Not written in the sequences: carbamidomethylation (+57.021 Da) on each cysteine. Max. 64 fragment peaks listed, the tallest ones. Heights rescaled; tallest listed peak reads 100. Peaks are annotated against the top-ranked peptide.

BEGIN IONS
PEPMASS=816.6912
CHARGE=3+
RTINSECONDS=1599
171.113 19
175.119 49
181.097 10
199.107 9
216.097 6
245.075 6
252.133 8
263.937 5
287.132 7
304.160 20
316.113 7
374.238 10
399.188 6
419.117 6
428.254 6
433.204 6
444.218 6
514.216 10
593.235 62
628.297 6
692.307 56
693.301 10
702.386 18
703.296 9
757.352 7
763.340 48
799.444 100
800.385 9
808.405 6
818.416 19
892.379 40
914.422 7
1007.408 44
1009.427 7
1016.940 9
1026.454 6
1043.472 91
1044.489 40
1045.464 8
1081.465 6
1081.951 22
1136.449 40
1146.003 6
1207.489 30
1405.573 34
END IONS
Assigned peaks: {"175.119": "y1 +R", "304.160": "y2 +E", "433.204": "y3 +E", "593.235": "y4 +C", "692.307": "y5 +V", "763.340": "y6 +A", "892.379": "y7 +E", "1007.408": "y8 +D", "1136.449": "y9 +E", "1207.489": "y10 +A", "1405.573": "y12 +PT", "703.296": "y12^2", "1016.940": "y17^2", "1081.465": "y18^2 +E", "287.132": "b3 +ASQ", "914.422": "b8", "1043.472": "b9 +E", "1026.454": "b9-NH3", "171.113": "internal-AV", "181.097": "internal-PT-H2O", "199.107": "internal-PT", "216.097": "internal-SQ", "245.075": "internal-ED", "316.113": "internal-AED", "399.188": "internal-EPTA", "514.216": "internal-PTAED"}
Match: ASQEENRVEPTAEDEAVCEER
Reliability: 99%
Modifications: only the fixed ones
Calculated monoisotopic mass: 2447.0507 Da
Share of listed intensity explained: 68%
Bond coverage: 14 of 20
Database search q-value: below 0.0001
Protein match: Lipoprotein (MXAN_1050, Q1DDG2)
Taxon: Myxococcus xanthus
Measured neutral mass: 2447.052 Da
Stretches of unproven order: A1-Q3, E5-V8, P10-T11

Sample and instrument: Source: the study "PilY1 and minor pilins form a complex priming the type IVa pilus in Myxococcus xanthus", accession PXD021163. Biological source: Myxococcus xanthus DK 1622. Conditions of this sample: strain: DK1622 derivative. Protease used: trypsin. Data were collected on Q Exactive.